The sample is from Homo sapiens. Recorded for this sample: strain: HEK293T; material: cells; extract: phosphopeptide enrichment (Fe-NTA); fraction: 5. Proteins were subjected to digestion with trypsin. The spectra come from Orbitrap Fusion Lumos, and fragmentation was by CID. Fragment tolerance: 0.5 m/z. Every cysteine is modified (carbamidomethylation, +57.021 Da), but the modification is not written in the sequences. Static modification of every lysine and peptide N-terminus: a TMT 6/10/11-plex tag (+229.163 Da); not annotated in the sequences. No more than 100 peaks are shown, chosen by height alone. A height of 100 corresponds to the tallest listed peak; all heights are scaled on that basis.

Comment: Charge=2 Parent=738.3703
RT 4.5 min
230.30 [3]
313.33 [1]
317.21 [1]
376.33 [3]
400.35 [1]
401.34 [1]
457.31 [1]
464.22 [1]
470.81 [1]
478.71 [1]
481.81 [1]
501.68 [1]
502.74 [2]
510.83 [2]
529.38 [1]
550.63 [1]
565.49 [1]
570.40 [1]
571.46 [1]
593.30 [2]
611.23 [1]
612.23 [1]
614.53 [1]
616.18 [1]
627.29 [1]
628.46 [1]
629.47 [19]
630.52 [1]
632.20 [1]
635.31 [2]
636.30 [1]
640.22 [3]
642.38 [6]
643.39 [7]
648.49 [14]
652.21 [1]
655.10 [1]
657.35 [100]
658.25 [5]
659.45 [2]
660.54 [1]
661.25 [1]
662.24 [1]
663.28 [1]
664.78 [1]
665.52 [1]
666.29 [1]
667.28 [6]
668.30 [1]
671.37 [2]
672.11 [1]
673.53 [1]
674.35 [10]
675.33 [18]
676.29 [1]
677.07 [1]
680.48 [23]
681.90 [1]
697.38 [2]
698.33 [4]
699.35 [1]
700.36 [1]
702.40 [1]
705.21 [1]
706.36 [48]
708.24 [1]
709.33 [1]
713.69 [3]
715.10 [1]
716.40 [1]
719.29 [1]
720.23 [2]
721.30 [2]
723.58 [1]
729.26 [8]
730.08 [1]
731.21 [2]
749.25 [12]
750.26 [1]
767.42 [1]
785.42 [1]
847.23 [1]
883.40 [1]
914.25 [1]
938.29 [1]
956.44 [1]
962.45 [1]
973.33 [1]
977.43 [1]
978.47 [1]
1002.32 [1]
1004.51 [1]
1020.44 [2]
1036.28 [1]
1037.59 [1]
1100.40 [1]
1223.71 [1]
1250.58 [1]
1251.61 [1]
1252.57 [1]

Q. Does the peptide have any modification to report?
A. Modified: yes (oxidation on M2 and phosphorylation on S5).

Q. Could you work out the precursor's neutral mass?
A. A neutral mass of 1474.726 Da follows from (m/z − 1.00728) × 2.

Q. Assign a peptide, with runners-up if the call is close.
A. SM(+15.99)ESS(+79.97)PRK, good, 95%

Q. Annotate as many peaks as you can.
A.
376.33 y1
593.30 b3
629.47 y3
630.52 y3 isotope
680.48 b4
698.33 y4-H3PO4
699.35 y4-H3PO4 isotope
729.26 precursor-H2O²⁺
749.25 b5-H3PO4
750.26 b5-H3PO4 isotope

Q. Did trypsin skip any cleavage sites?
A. Yes, 1: after R7.

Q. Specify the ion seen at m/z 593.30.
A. The peak at m/z 593.30 is assigned to b3, which represents the first 3 residues (SME), charge 1+.

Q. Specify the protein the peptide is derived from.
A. Lysine-rich nucleolar protein 1 (KNOP1, Q1ED39), residues 234 to 241.